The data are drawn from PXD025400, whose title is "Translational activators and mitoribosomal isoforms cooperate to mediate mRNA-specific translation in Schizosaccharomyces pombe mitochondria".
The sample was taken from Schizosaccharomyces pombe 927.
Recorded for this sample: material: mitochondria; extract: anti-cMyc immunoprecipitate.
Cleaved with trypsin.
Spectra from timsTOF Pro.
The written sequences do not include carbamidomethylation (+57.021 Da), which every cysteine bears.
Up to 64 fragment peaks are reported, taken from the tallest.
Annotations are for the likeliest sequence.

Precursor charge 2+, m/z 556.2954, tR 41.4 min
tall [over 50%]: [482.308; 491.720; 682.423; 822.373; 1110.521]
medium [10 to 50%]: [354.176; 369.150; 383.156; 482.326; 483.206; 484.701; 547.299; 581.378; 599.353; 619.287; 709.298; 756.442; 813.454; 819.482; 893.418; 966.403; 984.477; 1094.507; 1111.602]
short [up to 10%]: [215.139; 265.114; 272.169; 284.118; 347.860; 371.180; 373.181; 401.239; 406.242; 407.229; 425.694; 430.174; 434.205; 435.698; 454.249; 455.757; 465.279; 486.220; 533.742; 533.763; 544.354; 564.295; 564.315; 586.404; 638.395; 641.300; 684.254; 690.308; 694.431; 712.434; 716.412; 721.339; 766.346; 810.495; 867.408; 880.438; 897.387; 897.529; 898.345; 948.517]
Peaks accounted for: y_2 at 272.169; y_4 at 482.308; y_5 at 581.378; y_6 at 682.423; y_7 at 819.482; y_8 at 948.517; b_3 at 430.174; y_4-NH3 at 465.279; y_7-H2O 2+ at 401.239; a_2 at 265.114; precursor-H2O 2+ at 547.299
Call: YEHTVPIPR
ID confidence: very high, 99%
PTMs: none | Calculated mass: 1110.5822 Da | Matched intensity: 25% | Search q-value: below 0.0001 | Protein: Dolichyl-diphosphooligosaccharide--protein glycosyltransferase subunit 1 (ost1, Q10176) | Protein positions: 206-214 | Taxon: Schizosaccharomyces pombe | Precursor neutral mass: 1110.576 Da